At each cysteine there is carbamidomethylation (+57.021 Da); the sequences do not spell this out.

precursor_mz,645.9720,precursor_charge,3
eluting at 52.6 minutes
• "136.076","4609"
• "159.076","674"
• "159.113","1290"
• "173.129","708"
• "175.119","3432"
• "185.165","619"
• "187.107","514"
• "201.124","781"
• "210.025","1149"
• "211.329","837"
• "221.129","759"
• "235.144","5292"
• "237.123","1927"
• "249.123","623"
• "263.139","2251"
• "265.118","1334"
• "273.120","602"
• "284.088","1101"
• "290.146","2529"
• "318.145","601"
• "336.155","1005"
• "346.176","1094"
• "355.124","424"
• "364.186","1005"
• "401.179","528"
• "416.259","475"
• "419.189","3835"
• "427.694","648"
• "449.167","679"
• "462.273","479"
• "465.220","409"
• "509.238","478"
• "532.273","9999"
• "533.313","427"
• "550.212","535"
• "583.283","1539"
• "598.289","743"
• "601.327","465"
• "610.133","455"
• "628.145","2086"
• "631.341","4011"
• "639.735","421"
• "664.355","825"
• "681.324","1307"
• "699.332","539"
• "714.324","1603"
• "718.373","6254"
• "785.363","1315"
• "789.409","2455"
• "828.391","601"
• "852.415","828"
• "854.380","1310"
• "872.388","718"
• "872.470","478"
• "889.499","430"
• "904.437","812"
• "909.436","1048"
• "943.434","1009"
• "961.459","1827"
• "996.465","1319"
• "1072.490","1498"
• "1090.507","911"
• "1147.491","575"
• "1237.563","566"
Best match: YVTYATFT(fo)GDASVLEDR
Certainty: 0.90
Elemental formula: C86H126N20O31; Monoisotopic mass: 1934.8898 Da; Protein: C-phycocyanin beta subunit (cpcB, Q54714); Residues: 92-108; Protein's organism: Synechocystis sp.; Order not shown by the fragments: Y1-V2, Y4-A5
Fragment matches:
136.08: Imm-Y
159.08: internal-AS
159.11: internal-SV-CO
173.13: internal-VT-CO
175.12: y1
187.11: internal-SV
201.12: internal-VT
221.13: internal-TF-CO
235.14: a2
237.12: internal-TY-CO
249.12: internal-TF
263.14: b2
265.12: internal-TY
273.12: y2-NH3
290.15: y2
318.15: internal-TYA-H2O
336.16: internal-TYA
346.18: b3-H2O
364.19: b3
401.18: y3-H2O
419.19: y3
449.17: internal-FT(fo)GD
509.24: b4-H2O
532.27: y4
598.29: b5
631.34: y5
681.32: b6-H2O
699.33: b6
718.37: y6
789.41: y7
828.39: b7-H2O
904.44: y8
961.46: y9
1072.49: y10-H2O
1090.51: y10
1147.49: b10
1237.56: y11

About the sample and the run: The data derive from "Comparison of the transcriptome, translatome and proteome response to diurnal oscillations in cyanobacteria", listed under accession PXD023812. The biological source of the sample is Synechocystis sp. PCC 6803 substr. GT-I. The peptides result from digestion with trypsin. Instrument: Q Exactive HF, HCD.